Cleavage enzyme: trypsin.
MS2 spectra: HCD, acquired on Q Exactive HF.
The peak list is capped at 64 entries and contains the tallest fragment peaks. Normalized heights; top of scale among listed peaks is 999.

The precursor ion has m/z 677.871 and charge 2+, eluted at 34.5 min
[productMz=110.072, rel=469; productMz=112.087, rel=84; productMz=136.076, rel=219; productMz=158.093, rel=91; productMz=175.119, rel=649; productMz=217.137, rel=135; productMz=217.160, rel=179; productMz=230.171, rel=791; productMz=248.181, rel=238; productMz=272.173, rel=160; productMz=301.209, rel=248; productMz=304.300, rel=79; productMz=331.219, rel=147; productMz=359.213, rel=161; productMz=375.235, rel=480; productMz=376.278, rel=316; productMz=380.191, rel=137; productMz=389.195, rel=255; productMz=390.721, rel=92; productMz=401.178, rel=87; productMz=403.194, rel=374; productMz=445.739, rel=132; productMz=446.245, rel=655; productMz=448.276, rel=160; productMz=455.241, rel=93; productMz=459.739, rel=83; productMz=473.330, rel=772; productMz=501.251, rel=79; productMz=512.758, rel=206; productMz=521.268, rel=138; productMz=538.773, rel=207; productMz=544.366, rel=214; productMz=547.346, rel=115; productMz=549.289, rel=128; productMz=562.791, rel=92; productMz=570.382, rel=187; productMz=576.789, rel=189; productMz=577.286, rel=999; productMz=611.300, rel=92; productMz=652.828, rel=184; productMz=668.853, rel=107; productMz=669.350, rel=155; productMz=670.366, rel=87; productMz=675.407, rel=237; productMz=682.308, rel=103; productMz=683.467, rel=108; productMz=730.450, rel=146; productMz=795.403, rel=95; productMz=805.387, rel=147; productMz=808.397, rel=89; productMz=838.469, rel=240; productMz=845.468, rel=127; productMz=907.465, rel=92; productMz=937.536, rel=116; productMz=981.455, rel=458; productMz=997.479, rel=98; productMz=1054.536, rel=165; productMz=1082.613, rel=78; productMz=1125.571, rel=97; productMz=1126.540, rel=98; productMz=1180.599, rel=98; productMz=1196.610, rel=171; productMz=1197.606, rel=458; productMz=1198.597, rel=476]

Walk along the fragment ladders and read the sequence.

Since the precursor at m/z 677.871 has charge 2+, its neutral mass is 1353.727 Da.

Here is the y series, read from the C-terminus and starting from water plus a proton (19.018):
y1 175.119: +156.101 = R
y(n) 808.397: +633.278 = a gap of unknown composition
y(n) 907.465: +99.068 = V
y(n) 1054.536: +147.071 = F
End of the y ladder to MH+: 300.20 = A with the terminal +229.16

Start at 1.007 (a proton) and follow the b series from the N-terminus:
b1 301.209: +300.202 = A with the terminal +229.16
b2 448.276: +147.067 = F
b3 547.346: +99.070 = V
b4 675.407: +128.061 = Q
b5 838.469: +163.062 = Y
b6 937.536: +99.067 = V
Gap between the last b ion and the whole peptide (MH+, less water): 399.19 = a gap of unknown composition

b 937.536 plus y 175.119 differs from the neutral mass plus two protons by 243.09 = a gap that may be D + Q, or E + N, or G + W (this step gives no order)

The steps fix [TMT6plex]-AFVQYV<gap 243.09>R, where a mass stands for residues that they leave open.

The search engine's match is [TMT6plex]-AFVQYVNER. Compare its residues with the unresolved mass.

NE accounts for the 243.09 gap (calc. 243.086).
Its calculated mass is 1353.724 Da, and the precursor gives 1353.727.

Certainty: 0.99
Peak assignments: 112.087 = imm. R-NH3, 136.076 = imm. Y, 158.093 = y1-NH3, 175.119 = y1, 230.171 = tag ion, 301.209 = b1, 401.178 = y3-NH3, 448.276 = b2, 547.346 = b3, 675.407 = b4, 808.397 = y6, 838.469 = b5, 907.465 = y7, 937.536 = b6, 1054.536 = y8